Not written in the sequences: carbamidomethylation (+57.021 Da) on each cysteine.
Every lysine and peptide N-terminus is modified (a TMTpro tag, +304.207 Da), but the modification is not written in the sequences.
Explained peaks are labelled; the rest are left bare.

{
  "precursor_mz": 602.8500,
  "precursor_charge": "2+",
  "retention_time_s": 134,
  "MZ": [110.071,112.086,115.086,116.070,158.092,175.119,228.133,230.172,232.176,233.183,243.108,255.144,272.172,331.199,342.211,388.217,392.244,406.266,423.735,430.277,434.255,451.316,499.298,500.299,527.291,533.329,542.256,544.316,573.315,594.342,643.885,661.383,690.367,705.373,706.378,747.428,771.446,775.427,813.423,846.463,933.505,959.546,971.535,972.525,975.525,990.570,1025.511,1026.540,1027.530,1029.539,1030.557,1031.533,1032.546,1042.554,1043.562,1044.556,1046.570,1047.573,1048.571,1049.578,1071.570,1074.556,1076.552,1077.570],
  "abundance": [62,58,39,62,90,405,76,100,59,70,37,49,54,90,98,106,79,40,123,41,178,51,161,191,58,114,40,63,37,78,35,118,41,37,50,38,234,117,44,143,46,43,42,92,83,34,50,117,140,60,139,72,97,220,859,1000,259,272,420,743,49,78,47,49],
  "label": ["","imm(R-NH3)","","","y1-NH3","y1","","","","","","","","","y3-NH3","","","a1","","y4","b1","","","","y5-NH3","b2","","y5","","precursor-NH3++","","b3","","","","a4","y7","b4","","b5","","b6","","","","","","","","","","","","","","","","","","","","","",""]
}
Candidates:
1) EVQNALAR 99%
Mods: only the fixed ones
Chemical formula: C45[13C]7H90N14[15N]2O16
Theoretical neutral mass: 1203.6896 Da
Precursor mass error: -3.5 ppm
Share of listed intensity explained: 22%
Bond coverage: 7 of 7
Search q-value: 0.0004
Source protein: ABC-type oligopeptide transporter ABCB9 (ABCB9, Q9NP78)
Taxon: Homo sapiens
Order taken from the database: none

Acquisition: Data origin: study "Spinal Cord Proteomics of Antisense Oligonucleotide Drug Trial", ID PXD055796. Species of origin: Homo sapiens. Experimental condition: run type: fraction series; material: spinal cord tissue; extract: high-pH reversed-phase peptide fraction; fraction: 62. For digestion, trypsin was used. Recorded with HCD fragmentation (instrument: Orbitrap Astral).